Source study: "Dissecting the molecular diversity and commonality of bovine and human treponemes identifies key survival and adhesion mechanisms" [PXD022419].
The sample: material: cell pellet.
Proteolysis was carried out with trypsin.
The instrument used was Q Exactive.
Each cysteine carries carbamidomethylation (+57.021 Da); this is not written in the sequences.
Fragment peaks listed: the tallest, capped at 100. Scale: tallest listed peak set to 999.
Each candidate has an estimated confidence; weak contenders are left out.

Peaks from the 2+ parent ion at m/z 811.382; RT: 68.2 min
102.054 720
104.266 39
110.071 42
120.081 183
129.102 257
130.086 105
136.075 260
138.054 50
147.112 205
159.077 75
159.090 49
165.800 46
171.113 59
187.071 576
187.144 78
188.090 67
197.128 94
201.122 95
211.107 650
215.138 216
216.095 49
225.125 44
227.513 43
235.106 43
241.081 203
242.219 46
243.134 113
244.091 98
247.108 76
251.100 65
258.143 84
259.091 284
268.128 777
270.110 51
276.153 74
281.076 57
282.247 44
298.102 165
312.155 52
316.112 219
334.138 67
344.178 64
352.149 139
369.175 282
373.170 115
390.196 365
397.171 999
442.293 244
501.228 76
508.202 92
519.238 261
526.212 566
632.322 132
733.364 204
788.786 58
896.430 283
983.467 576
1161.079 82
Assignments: 102.054: immonium E; 129.102: y1-H2O; 130.086: y1-NH3; 136.075: immonium Y; 147.112: y1; 159.077: internal-GE-CO; 187.071: internal-GE; 187.144: internal-TL-CO; 197.128: internal-TL-H2O; 201.122: internal-LS; 211.107: b2; 215.138: internal-TL; 216.095: internal-EN-CO; 225.125: internal-EL-H2O; 241.081: internal-EE-H2O; 243.134: internal-EL; 244.091: internal-EN; 251.100: b3-NH3; 258.143: y2-H2O; 259.091: internal-EE; 268.128: b3; 276.153: y2; 298.102: internal-GEE-H2O; 316.112: internal-GEE; 334.138: internal-SYT-H2O; 344.178: internal-TLE; 352.149: internal-SYT; 369.175: a4; 373.170: y3-NH3; 390.196: y3; 397.171: b4; 501.228: y4-H2O; 508.202: b5-H2O; 519.238: y4; 526.212: b5; 632.322: y5; 733.364: y6; 896.430: y7; 983.467: y8
Proposed sequence: IN(-17.03)GEELSYTLENEK (moderate)